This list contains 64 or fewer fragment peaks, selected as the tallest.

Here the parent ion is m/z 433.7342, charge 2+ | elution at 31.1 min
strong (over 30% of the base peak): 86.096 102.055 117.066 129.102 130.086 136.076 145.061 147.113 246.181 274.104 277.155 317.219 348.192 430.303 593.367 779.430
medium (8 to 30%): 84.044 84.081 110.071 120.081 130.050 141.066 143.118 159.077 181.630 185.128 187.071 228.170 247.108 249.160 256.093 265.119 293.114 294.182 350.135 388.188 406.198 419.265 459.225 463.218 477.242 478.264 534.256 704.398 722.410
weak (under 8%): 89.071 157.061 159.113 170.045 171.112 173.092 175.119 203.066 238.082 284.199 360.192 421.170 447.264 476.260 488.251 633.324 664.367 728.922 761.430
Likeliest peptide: SGEYLAVK
Match confidence: high
Other contenders: none found
Molecular formula: C39H63N9O13 | Calculated mass: 865.4545 Da | Mass error: -0.8 ppm | Explained intensity: 86% | Backbone bonds with an ion: 7 of 7 | Termini: one end was not made by the enzyme
Peak labels:
ion	m/z
b2	145.06
y1	147.11
y3	317.22
a2	117.07
y5	593.37
immonium E	102.06
y2	246.18
internal-YLA	348.19
y4	430.30
immonium Y	136.08
internal-YL	277.16
y1-H2O	129.10
y7	779.43
immonium L/I	86.10
y1-NH3	130.09
b3	274.10
immonium K-NH3	84.08
y6	722.41
immonium E-H2O	84.04
internal-GE	187.07
internal-EYL-H2O	388.19
internal-EY	293.11
internal-GEY	350.14
internal-EYL	406.20
internal-YL-CO	249.16
internal-GE-CO	159.08
internal-LA	185.13
internal-EY-CO	265.12
y6-H2O	704.40
internal-GEYL	463.22
internal-AV-CO	143.12
y2-H2O	228.17
b3-H2O	256.09
internal-LAV	284.20
internal-AV	171.11
internal-YLAV	447.26

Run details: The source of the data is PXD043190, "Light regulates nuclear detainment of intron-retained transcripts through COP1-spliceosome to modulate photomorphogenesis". Species: Arabidopsis thaliana. Enzyme used for proteolysis: trypsin. The instrument in this experiment was Orbitrap Fusion; ions were fragmented by HCD.